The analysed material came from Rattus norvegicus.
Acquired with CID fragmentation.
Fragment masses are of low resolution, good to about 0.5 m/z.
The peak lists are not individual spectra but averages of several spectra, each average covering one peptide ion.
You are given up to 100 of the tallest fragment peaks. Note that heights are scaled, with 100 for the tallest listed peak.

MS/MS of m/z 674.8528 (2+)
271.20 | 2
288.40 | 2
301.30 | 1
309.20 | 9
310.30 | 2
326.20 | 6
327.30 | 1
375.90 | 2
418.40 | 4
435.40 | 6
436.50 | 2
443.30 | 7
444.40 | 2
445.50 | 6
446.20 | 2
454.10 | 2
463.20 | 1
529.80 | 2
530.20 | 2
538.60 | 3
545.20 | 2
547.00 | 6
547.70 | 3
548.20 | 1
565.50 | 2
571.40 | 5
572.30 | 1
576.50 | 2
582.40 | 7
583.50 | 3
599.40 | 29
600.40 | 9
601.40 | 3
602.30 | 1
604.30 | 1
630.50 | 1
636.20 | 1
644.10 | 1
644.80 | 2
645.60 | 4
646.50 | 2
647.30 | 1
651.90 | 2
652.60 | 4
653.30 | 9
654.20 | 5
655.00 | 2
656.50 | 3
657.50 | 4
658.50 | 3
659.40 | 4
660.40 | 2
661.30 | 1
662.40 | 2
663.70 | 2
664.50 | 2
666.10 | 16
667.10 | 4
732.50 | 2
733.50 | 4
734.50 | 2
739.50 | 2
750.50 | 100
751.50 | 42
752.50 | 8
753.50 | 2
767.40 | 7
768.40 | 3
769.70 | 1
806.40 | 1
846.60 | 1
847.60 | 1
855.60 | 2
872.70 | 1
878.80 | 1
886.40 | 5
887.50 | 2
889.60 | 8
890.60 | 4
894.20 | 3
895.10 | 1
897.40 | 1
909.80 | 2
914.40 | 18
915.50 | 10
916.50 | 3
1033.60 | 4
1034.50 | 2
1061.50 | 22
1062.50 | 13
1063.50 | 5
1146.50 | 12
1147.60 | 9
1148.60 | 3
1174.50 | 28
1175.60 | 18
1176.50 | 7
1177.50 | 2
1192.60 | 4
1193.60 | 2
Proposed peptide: C[Pyro-carbamidomethyl]LWRPAFFLR
Assignment confidence: 0.99
Modified residues: cyclised carbamidomethylation on C1
Calculated monoisotopic mass: 1347.6910 Da
Protein match: Transmembrane 6 superfamily member 2 (Tm6sf2, B0BNG2)
Residues: 354-363
Stretches of unproven order: C1-W3
Interpreted peaks:
| m/z | ion |
|---|---|
| 271.20 | y2-NH3 |
| 288.40 | y2 |
| 435.40 | y3 |
| 436.50 | y3 iso1 |
| 443.30 | b3 |
| 444.40 | b3 iso1 |
| 571.40 | a4 |
| 599.40 | b4 |
| 600.40 | b4 iso1 |
| 653.30 | y5 |
| 666.10 | prec-H2O++ |
| 733.50 | y6-NH3 |
| 734.50 | y6-NH3 iso1 |
| 750.50 | y6 |
| 751.50 | y6 iso1 |
| 767.40 | b6 |
| 768.40 | b6 iso1 |
| 889.60 | y7-NH3 |
| 890.60 | y7-NH3 iso1 |
| 914.40 | b7 |
| 915.50 | b7 iso1 |
| 1033.60 | a8 |
| 1061.50 | b8 |
| 1062.50 | b8 iso1 |
| 1174.50 | b9 |
| 1175.60 | b9 iso1 |